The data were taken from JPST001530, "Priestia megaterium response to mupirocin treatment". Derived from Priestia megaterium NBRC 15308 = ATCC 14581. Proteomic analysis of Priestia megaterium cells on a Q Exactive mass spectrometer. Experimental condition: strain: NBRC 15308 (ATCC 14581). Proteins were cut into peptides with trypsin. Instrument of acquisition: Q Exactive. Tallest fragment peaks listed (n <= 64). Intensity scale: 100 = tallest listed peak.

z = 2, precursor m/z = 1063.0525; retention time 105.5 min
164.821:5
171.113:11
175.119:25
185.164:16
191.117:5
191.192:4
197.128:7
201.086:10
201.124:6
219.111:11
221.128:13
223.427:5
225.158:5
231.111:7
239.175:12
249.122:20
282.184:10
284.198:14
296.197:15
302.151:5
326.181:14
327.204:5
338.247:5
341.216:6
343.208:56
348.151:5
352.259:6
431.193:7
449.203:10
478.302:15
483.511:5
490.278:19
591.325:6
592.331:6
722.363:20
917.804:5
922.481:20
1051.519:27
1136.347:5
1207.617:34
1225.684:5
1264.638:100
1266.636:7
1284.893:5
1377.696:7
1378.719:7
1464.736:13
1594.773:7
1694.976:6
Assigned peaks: 1264.638 = y12, 343.208 = y3, 1207.617 = y11, 1051.519 = y9, 175.119 = y1, 722.363 = y6, 249.122 = TF internal, 922.481 = y8, 490.278 = y4, 185.164 = a2, 296.197 = b3-18, 326.181 = y3-17, 221.128 = TF-28 internal, 1464.736 = y14, 219.111 = FA internal, 171.113 = LG internal, 201.086 = AE internal, 449.203 = TFAE internal, 231.111 = TF-18 internal, 201.124 = SL internal, 591.325 = y5, 191.117 = FA-28 internal, 327.204 = LGGV internal
What it could be:
1. VITFAESLGGVESLMTFPAR, probability 99%
Modifications: none | Precursor error: -1.0 ppm | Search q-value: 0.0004 | Protein match: Glycine cleavage system P-family protein (BG04_3710, A0A0B6AFC5) | Residues: 316-335 | Residues the ladder does not order: V1-E6, S7-L8, G10-V11, S13-L14, P18-A19